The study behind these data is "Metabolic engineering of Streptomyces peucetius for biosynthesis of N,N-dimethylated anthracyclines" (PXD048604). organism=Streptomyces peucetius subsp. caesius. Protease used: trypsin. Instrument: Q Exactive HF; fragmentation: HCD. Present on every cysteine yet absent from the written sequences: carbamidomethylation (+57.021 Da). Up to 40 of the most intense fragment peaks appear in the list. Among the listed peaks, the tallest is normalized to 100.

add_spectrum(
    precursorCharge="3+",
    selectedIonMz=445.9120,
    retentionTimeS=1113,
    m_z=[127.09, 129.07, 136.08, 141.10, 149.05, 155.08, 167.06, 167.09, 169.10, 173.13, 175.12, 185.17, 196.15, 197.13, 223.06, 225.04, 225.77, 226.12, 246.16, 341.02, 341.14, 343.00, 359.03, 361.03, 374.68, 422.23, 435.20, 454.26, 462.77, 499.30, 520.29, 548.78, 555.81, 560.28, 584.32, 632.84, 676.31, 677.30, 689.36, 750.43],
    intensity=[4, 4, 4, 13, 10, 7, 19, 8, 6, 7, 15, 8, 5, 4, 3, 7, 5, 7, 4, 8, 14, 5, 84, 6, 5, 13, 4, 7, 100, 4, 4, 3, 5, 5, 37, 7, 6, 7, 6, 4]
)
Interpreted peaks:
y1 175.12
y4 499.30
y8^2 462.77
y9^2 520.29
y10^2 555.81
y11^2 584.32
y12^2 632.84
y12^3 422.23
b2 169.10
b3 226.12
y8-NH3^2 454.26
a2 141.10
internal-PG-CO 127.09
internal-GA 129.07
internal-PG 155.08
internal-PV 197.13
internal-PGAD 341.14
Rank 1: APGADPATRPVQR
Est. probability: 0.99
Formula: C56H94N20O18
Precursor mass error: +6.5 ppm
Bond coverage: 7 of 12
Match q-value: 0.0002
Measured neutral mass: 1334.714 Da
Residues the ladder does not order: P6-R9, P10-Q12